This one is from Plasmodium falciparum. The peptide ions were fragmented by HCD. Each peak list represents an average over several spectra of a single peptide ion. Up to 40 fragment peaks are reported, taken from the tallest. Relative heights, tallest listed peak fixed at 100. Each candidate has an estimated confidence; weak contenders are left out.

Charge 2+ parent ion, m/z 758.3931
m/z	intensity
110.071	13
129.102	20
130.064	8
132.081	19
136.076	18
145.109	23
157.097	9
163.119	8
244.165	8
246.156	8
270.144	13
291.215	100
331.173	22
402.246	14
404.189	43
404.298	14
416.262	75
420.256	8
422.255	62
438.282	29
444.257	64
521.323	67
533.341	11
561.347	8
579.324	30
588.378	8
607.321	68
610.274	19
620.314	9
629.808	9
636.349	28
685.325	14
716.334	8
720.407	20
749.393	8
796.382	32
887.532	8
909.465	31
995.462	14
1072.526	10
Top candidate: (+144.10)-EGLYLC(+57.02)DVMK(+144.10), probability 0.99
Chemical formula: C61[13C]6H110N14[15N]2O19S2; Calculated mass: 1514.7717 Da; Explained intensity: 69%; Cleavages seen: 8 of 9
Marked peaks:
| m/z | ion |
|---|---|
| 291.215 | y_1 |
| 422.255 | y_2 |
| 521.323 | y_3 |
| 636.349 | y_4 |
| 796.382 | y_5 |
| 909.465 | y_6 |
| 1072.526 | y_7 |
| 331.173 | b_2 |
| 444.257 | b_3 |
| 607.321 | b_4 |
| 720.407 | b_5 |
| 995.462 | b_7 |
| 246.156 | a_1 |
| 416.262 | a_3 |
| 579.324 | a_4 |
| 749.393 | prec-H2O(2+) |
| 136.076 | Imm-Y |
| 145.109 | intact tag |